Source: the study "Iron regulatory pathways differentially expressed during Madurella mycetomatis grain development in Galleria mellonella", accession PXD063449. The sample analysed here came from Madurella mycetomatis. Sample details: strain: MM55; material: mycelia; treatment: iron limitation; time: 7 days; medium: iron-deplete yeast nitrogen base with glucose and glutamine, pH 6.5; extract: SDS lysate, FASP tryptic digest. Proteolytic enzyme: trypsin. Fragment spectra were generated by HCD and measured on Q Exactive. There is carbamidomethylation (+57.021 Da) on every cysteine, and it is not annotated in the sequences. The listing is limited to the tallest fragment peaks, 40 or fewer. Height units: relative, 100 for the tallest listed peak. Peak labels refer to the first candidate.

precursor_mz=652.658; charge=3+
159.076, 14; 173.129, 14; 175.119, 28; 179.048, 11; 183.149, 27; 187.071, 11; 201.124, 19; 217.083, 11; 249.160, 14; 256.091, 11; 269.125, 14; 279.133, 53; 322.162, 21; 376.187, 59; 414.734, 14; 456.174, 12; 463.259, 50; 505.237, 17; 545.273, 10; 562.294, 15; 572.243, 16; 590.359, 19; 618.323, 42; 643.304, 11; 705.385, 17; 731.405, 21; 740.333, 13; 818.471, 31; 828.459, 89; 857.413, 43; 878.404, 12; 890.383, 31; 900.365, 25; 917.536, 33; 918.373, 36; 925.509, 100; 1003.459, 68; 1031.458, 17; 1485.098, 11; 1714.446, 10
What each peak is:
y1: 175.119
y4: 505.237
y5: 618.323
y6: 731.405
y7: 828.459
y7²⁺: 414.734
y8: 925.509
y8²⁺: 463.259
b2: 187.071
b5: 572.243
b8: 918.373
b9: 1031.458
b8-H2O: 900.365
a2: 159.076
a8: 890.383
a9: 1003.459
internal-SL-CO: 173.129
internal-SL: 201.124
internal-SE: 217.083
Proposed peptides:
  DADRNVCSLPPIINSER: almost certain, 99%
Molecular formula: C80H134N26O29S
Intensity explained: 58%
Bonds covered: 9 of 16
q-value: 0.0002
From protein: phenylalanine--tRNA ligase (MMYC01_205597, A0A175VYR4)
Protein positions: 216-232
Measured neutral mass: 1954.952 Da
Residues whose order the peaks leave open: D1-A2, D3-N5, V6-S8, N14-E16